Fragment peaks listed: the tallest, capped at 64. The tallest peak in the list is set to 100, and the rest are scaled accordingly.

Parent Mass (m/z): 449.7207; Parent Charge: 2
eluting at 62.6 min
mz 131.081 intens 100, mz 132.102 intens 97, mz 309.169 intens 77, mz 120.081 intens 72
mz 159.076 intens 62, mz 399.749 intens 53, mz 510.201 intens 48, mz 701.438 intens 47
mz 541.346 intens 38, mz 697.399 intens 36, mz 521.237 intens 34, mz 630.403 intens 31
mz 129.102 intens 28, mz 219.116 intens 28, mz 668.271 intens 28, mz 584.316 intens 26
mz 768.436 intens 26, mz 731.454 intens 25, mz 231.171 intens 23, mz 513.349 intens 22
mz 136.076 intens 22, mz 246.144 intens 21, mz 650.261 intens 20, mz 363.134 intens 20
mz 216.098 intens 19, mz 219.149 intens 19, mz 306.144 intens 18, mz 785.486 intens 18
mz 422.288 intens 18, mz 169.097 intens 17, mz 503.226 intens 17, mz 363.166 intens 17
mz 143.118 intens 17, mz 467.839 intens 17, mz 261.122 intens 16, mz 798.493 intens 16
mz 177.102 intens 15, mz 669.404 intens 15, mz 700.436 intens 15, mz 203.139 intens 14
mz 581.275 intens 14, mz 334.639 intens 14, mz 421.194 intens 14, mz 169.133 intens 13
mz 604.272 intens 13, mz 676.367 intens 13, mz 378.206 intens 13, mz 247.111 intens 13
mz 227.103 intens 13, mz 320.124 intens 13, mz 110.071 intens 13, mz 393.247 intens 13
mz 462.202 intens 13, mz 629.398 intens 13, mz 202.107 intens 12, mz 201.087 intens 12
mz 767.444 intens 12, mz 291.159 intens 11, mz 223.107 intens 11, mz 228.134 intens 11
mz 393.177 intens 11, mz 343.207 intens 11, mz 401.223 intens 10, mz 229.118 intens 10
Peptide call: SAFSQM[Oxidation]VI (0.99)
Modified residues: oxidation on M6 | Molecular formula: C39H63N9O13S | Calculated mass: 897.4266 Da | Precursor mass error: +0.3 ppm | Explained intensity: 40% | Backbone bonds with an ion: 6 of 7 | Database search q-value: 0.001 | Protein match: Interferon regulatory factor 8 (IRF8, Q02556) | Position in protein: 200-207 | Protein's organism: Homo sapiens | Measured neutral mass: 897.427 Da
Peaks accounted for:
- 132.102: y1+
- 231.171: y2+
- 378.206: y3+
- 159.076: b2+
- 306.144: b3+
- 393.177: b4+
- 521.237: b5+
- 668.271: b6+
- 676.367: y6-CH4SO+
- 503.226: b5-H2O+
- 604.272: b6-CH4SO+
- 650.261: b6-H2O+
- 131.081: a2+
- 363.134: int. SQM[Oxidation]
- 363.166: int. FSQ
- 462.202: int. SQM[Oxidation]V
- 510.201: int. FSQM[Oxidation]
- 120.081: F immonium

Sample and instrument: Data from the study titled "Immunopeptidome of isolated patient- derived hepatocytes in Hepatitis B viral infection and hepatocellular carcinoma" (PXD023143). The biological source of the sample is Homo sapiens. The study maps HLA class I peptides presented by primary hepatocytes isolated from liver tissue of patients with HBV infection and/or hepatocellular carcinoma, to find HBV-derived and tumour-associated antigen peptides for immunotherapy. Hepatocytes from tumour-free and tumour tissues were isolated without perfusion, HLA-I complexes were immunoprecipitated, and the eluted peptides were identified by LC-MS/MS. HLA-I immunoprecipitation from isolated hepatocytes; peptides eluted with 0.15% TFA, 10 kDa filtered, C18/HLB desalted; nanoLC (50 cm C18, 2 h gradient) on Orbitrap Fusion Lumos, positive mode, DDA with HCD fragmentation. Conditions of this sample: extract: HLA-I bound peptides (immunoprecipitation). The workflow contained no protease digestion step. Instrument: Orbitrap Fusion Lumos, HCD.